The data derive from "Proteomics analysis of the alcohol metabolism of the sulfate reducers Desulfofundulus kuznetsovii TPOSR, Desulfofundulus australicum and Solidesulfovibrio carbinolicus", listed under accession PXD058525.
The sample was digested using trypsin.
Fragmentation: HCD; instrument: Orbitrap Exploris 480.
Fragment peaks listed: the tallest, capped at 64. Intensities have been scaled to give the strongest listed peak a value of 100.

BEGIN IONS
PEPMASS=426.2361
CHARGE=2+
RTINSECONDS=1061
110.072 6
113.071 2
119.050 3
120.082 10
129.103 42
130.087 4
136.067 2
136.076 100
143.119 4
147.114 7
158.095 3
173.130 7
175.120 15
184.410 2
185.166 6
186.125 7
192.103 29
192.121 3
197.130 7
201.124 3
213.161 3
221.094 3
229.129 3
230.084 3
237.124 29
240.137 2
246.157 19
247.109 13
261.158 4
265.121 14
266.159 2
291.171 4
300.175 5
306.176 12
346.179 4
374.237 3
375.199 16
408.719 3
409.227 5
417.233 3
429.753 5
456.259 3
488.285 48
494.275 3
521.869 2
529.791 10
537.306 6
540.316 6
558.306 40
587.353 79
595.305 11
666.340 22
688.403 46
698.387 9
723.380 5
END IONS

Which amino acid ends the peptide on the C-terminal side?
The residue is arginine (R).

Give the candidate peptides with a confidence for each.
  YTVLEAR: 99%

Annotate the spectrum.
136.076 (imm. Y), 158.095 (y(1)-NH3), 173.130 (int TV-CO), 175.120 (y(1)), 185.166 (int VL-CO), 201.124 (int TV), 213.161 (int VL), 229.129 (y(2)-NH3), 237.124 (a(2)), 246.157 (y(2)), 247.109 (b(2)-H2O), 265.121 (b(2)), 346.179 (b(3)-H2O), 375.199 (y(3)), 417.233 (prec-H2O++), 488.285 (y(4)), 587.353 (y(5)), 688.403 (y(6))

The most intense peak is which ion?
The ion observed at m/z 136.076 is imm. Y. It represents the immonium ion of tyrosine.

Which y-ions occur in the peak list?
y1, y2, y3, y4, y5 and y6.